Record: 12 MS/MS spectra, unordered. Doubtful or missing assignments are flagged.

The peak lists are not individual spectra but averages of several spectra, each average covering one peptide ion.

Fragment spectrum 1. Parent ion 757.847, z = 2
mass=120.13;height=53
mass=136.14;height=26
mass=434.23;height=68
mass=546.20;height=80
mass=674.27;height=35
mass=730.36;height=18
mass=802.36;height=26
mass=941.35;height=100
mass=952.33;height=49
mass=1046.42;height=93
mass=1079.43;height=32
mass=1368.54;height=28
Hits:
* DSSFHLHQEATDK: 90%
Annotation: 120.13: imm(F); 434.23: y4; 546.20: a5 or y5-NH3; 674.27: y6-NH3; 941.35: y8; 952.33: b8; 1368.54: b12

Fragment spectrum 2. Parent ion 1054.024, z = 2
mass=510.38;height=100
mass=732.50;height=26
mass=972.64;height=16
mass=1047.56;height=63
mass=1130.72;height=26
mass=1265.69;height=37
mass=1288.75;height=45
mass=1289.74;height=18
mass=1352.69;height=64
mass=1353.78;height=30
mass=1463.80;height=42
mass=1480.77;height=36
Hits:
* DLVVTVQSAM[Oxidation]GEEQIC[Carbamidomethyl]ALK: 90%
Annotation: 510.38: b5-H2O; 732.50: y6; 972.64: y8-H2O; 1047.56: y9; 1265.69: y11; 1352.69: y12; 1353.78: y12 isotope; 1480.77: y13

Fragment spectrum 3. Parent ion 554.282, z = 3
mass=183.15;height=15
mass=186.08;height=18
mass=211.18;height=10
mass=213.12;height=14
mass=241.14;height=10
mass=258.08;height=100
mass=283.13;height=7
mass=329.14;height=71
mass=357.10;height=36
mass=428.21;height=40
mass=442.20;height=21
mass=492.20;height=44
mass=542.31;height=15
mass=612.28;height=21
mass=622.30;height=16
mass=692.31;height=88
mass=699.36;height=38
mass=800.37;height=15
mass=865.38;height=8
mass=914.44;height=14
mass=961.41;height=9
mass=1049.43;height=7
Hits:
* AADVLAAANTAAEVAM[Oxidation]R: 90%
Annotation: 258.08: b3; 329.14: a4; 357.10: b4; 442.20: a5; 492.20: y4; 612.28: b7; 692.31: y6; 961.41: y9-NH3; 1049.43: y10

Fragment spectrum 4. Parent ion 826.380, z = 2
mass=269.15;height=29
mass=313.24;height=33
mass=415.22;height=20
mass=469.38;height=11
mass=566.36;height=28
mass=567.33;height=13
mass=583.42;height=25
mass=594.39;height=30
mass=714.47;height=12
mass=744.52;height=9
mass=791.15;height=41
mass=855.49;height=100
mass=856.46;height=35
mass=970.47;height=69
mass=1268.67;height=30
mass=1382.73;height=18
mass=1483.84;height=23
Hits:
* APTNNLADGGYHMYK: 90%
Annotation: 583.42: a6; 594.39: b6-NH3; 744.52: b14-H2O²⁺; 791.15: y14²⁺; 855.49: y7; 856.46: y7 isotope; 970.47: y8; 1268.67: y11; 1382.73: y12; 1483.84: y13

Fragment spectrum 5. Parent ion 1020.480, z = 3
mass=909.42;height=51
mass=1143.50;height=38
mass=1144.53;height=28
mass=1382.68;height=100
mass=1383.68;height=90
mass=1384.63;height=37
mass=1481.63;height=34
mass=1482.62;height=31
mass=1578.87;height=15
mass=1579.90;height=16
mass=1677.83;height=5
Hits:
* DTEGHGTHTSSTAAGAPVPAASFFGYAPGAAR: 60%
Annotation: 909.42: y9; 1143.50: y11; 1144.53: y11 isotope; 1382.68: y14; 1383.68: y14 isotope; 1481.63: y15 or b16; 1578.87: y16; 1579.90: y16 isotope; 1677.83: b18

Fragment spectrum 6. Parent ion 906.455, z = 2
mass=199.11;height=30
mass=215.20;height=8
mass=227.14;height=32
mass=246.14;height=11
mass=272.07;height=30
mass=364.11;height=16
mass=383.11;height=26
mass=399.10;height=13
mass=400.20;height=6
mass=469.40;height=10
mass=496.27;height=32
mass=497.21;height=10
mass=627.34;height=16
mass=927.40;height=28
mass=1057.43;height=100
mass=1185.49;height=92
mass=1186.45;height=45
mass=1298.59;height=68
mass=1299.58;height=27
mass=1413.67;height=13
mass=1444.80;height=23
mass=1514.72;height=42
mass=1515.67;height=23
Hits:
* AILSELQMMNTIEYR: 90%
Annotation: 496.27: b5-H2O; 497.21: b5-H2O isotope; 627.34: b6; 1057.43: y8; 1185.49: y9; 1186.45: y9 isotope; 1298.59: y10; 1299.58: y10 isotope; 1514.72: y12; 1515.67: y12 isotope

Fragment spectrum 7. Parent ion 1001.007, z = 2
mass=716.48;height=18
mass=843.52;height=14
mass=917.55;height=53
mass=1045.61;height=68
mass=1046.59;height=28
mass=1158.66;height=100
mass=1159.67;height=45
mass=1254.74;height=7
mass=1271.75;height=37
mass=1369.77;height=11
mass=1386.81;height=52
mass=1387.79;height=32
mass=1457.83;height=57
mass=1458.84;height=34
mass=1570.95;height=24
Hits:
* AMEVLADILQNSNLDQAR: 90%
Annotation: 716.48: y6; 843.52: b8; 917.55: y8; 1045.61: y9; 1046.59: y9 isotope; 1158.66: y10; 1159.67: y10 isotope; 1254.74: y11-NH3; 1271.75: y11; 1369.77: y12-NH3; 1386.81: y12; 1387.79: y12 isotope; 1457.83: y13; 1458.84: y13 isotope; 1570.95: y14

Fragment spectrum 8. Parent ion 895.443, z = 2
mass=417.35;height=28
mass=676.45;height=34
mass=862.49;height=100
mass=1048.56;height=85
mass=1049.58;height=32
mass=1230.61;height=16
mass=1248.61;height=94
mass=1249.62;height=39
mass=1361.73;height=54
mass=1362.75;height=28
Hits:
* ALMLIEAWGESGDELR: 90%
Annotation: 417.35: y3; 676.45: y6; 862.49: y8; 1048.56: y9; 1049.58: y9 isotope; 1230.61: y11-H2O; 1248.61: y11; 1249.62: y11 isotope; 1361.73: y12; 1362.75: y12 isotope

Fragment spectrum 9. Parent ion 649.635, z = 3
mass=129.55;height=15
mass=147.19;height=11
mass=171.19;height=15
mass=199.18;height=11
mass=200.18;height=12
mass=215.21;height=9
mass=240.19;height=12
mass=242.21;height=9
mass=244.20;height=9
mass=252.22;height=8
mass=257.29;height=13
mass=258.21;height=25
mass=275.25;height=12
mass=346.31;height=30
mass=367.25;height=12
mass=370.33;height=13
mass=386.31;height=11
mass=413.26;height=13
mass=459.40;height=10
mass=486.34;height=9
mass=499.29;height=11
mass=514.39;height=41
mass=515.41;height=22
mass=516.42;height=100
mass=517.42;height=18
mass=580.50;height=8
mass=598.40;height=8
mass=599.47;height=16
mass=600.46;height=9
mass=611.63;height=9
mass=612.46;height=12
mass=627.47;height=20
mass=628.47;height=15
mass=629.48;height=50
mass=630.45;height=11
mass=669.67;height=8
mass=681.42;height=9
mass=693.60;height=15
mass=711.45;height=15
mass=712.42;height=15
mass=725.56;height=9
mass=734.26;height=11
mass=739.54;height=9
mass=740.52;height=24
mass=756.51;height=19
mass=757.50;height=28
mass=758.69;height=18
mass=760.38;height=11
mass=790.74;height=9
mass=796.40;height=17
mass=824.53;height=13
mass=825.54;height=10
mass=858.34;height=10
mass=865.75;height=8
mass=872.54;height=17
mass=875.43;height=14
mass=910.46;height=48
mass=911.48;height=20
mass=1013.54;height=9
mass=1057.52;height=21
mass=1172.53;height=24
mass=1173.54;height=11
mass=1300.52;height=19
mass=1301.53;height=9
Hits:
* ESVDMHDNFDQIGLAQK: 99%
Annotation: 147.19: y1; 199.18: b2-H2O; 258.21: y2-NH3; 275.25: y2; 346.31: y3; 413.26: b4-H2O; 459.40: y4; 516.42: y5; 517.42: y5 isotope; 612.46: y6-NH3; 629.48: y6; 630.45: y6 isotope; 681.42: b6-H2O; 693.60: y12²⁺; 739.54: y7-H2O; 740.52: y7-NH3; 757.50: y7; 758.69: y7 isotope; 796.40: b7-H2O; 872.54: y8; 910.46: b8-H2O; 911.48: b8-H2O isotope; 1057.52: b9-H2O; 1172.53: b10-H2O; 1173.54: b10-H2O isotope; 1300.52: b11-H2O; 1301.53: b11-H2O isotope

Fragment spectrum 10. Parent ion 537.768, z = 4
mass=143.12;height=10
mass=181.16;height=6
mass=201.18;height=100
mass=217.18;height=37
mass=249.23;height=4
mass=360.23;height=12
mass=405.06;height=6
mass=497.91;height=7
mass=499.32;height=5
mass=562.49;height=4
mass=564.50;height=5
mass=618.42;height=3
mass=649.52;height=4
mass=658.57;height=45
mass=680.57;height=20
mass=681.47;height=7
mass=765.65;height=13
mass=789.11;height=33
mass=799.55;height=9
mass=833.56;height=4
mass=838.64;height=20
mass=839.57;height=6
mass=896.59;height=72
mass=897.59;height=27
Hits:
* DLMIVNM[Oxidation]GPQHPSMHGVLR: 85%
Annotation: 201.18: a2; 360.23: b3; 564.50: y5-NH3; 649.52: y12-H2O²⁺; 658.57: y12²⁺; 789.11: y14²⁺; 799.55: y7; 833.56: b7; 838.64: y15²⁺; 896.59: y8; 897.59: y8 isotope

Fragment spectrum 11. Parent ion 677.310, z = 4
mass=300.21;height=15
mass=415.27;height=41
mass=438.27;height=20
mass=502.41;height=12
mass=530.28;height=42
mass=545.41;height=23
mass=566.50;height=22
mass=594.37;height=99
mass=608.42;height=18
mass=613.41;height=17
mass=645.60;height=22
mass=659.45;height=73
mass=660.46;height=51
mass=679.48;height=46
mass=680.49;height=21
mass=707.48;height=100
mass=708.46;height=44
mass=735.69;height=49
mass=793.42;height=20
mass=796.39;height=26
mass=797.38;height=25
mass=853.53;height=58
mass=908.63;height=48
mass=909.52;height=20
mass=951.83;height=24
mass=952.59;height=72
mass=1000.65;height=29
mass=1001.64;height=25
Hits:
* AHGTAVGLPSDDDMGNSEVGHN[Deamidated]ALGAGR: 90%
Annotation: 438.27: b5; 594.37: b7; 659.45: y7; 679.48: a8; 707.48: b8; 708.46: b8 isotope; 735.69: y15²⁺; 793.42: y16²⁺; 796.39: y8; 853.53: y9; 908.63: y18²⁺; 951.83: y19²⁺; 952.59: y10; 1000.65: y20²⁺

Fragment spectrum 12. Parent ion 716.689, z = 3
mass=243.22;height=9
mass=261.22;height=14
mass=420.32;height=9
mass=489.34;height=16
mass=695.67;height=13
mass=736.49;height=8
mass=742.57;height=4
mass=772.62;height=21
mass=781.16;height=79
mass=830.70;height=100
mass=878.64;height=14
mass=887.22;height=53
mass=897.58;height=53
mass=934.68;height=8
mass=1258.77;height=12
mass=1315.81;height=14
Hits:
* DLM[Oxidation]IVNMGPQHPSMHGVLR: 90%
Annotation: 420.32: y11³⁺; 489.34: b4; 781.16: y14²⁺; 830.70: y15²⁺; 878.64: y8-H2O or y16-NH3²⁺; 887.22: y16²⁺; 1258.77: y11; 1315.81: y12

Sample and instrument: Source organism: Zea mays. The method of fragmentation was HCD. Expect fragment mass errors of up to 0.5 m/z.